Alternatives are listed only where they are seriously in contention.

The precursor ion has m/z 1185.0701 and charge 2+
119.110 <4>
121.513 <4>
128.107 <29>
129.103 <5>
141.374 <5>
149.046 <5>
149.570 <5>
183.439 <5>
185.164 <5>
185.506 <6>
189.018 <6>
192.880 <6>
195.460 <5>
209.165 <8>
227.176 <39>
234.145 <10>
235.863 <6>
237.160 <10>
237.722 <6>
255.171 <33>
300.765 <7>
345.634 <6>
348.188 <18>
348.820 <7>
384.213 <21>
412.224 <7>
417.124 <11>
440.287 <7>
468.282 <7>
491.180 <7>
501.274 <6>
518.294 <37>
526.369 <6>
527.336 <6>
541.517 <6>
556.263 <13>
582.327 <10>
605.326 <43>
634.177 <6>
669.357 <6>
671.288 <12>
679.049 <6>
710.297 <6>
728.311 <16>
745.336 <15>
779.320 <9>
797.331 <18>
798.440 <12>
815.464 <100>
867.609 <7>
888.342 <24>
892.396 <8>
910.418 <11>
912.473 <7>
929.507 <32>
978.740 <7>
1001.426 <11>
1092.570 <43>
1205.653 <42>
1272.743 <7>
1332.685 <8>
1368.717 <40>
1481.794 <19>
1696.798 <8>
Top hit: [Acetyl]-IVEGDDGC[Carbamidomethyl]LYIYNPLSGLNSK, probability 85%
PTMs: acetylation on the N-terminus and carbamidomethylation on C8; Molecular formula: C104H161N25O36S; Precursor error: -0.0 ppm; Share of listed intensity explained: 72%; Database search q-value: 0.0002
Peak identities: y8 815.46, y6 605.33, y10 1092.57, y11 1205.65, y12 1368.72, a2 227.18, y5 518.29, b2 255.17, y9 929.51, a1 128.11, b8 888.34, b3 384.21, y13 1481.79, y3 348.19, b7 728.31, b5 556.26, y8-NH3 798.44, b6 671.29, b9 1001.43, int(EGDD) 417.12, y2 234.15, b2-H2O 237.16, int(PLSGLN) 582.33, int(PLSGL) 468.28, y9-NH3 912.47, b7-H2O 710.30, y1-H2O 129.10

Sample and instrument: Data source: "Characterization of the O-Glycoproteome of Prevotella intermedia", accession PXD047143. The sample was taken from Prevotella intermedia ATCC 25611 = DSM 20706. Experimental condition: strain: ATCC 25611. Cleaved with trypsin. Mass spectrometer: Orbitrap Fusion Lumos.